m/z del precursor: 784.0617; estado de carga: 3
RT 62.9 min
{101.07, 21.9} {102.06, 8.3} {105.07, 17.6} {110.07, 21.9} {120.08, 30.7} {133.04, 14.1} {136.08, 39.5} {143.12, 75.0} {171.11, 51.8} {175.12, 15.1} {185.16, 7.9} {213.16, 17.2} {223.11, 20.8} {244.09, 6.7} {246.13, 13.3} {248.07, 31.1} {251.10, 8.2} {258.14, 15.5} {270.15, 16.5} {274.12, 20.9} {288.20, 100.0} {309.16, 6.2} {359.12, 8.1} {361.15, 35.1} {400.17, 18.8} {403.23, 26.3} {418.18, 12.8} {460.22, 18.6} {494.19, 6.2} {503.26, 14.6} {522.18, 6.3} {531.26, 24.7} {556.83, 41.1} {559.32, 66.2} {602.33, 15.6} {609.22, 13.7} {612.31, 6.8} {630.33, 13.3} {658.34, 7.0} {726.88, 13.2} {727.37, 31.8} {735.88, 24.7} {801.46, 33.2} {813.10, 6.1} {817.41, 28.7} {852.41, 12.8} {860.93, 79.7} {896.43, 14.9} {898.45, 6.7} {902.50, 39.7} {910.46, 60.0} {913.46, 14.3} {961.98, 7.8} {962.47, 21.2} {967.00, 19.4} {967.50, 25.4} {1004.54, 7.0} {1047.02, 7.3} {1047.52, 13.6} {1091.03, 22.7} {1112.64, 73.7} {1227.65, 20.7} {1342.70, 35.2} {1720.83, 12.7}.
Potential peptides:
  GLSC[Carbamidomethyl]LVSYQDDPLTKGVDLRN (near certain)
Modifications: carbamidomethylation on C4; Formula: C100H164N28O35S; Precursor mass error: -0.1 ppm; Intensity explained: 72%; Backbone bonds with an ion: 12 of 20; Source protein: Signal transducer and activator of transcription 2 (STAT2, P52630); Position in protein: 281-301; Organism: Homo sapiens; Order taken from the database: G1-L2, P12-L13, K15-N21
Peaks accounted for:
{101.07, 21.9}[imm. Q] {102.06, 8.3}[unassigned] {105.07, 17.6}[unassigned] {110.07, 21.9}[unassigned] {120.08, 30.7}[unassigned] {133.04, 14.1}[imm. C(cam)] {136.08, 39.5}[imm. Y] {143.12, 75.0}[a2] {171.11, 51.8}[b2] {175.12, 15.1}[unassigned] {185.16, 7.9}[int(LV-CO)] {213.16, 17.2}[int(LV)] {223.11, 20.8}[int(SY-CO)] {244.09, 6.7}[int(QD)] {246.13, 13.3}[int(C[Carbamidomethyl]L-CO)] {248.07, 31.1}[int(SC[Carbamidomethyl])] {251.10, 8.2}[int(SY)] {258.14, 15.5}[b3] {270.15, 16.5}[unassigned] {274.12, 20.9}[int(C[Carbamidomethyl]L)] {288.20, 100.0}[unassigned] {309.16, 6.2}[unassigned] {359.12, 8.1}[int(QDD)] {361.15, 35.1}[int(LSC[Carbamidomethyl])] {400.17, 18.8}[b4-H2O] {403.23, 26.3}[unassigned] {418.18, 12.8}[b4] {460.22, 18.6}[int(SC[Carbamidomethyl]LV)] {494.19, 6.2}[int(SYQD)] {503.26, 14.6}[a5] {522.18, 6.3}[int(YQDD)] {531.26, 24.7}[b5] {556.83, 41.1}[y10^2] {559.32, 66.2}[unassigned] {602.33, 15.6}[a6] {609.22, 13.7}[unassigned] {612.31, 6.8}[b6-H2O] {630.33, 13.3}[b6] {658.34, 7.0}[unassigned] {726.88, 13.2}[y13-H2O^2] {727.37, 31.8}[y13-NH3^2] {735.88, 24.7}[y13^2] {801.46, 33.2}[y7] {813.10, 6.1}[unassigned] {817.41, 28.7}[y14^2] {852.41, 12.8}[y15-NH3^2] {860.93, 79.7}[y15^2] {896.43, 14.9}[unassigned] {898.45, 6.7}[unassigned] {902.50, 39.7}[y8] {910.46, 60.0}[y16^2] {913.46, 14.3}[unassigned] {961.98, 7.8}[unassigned] {962.47, 21.2}[unassigned] {967.00, 19.4}[y17^2] {967.50, 25.4}[y17^2 iso1] {1004.54, 7.0}[unassigned] {1047.02, 7.3}[y18^2] {1047.52, 13.6}[y18^2 iso1] {1091.03, 22.7}[unassigned] {1112.64, 73.7}[y10] {1227.65, 20.7}[y11] {1342.70, 35.2}[y12] {1720.83, 12.7}[y15].

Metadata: The specimen is from Homo sapiens. Experimental condition: strain: Jurkat; extract: K-GG peptide immunoprecipitation; method: SILAC triple labelling (light/medium/heavy), basic reversed-phase fractionation; fraction: basic reversed-phase fraction 4. The spectra were recorded with HCD fragmentation.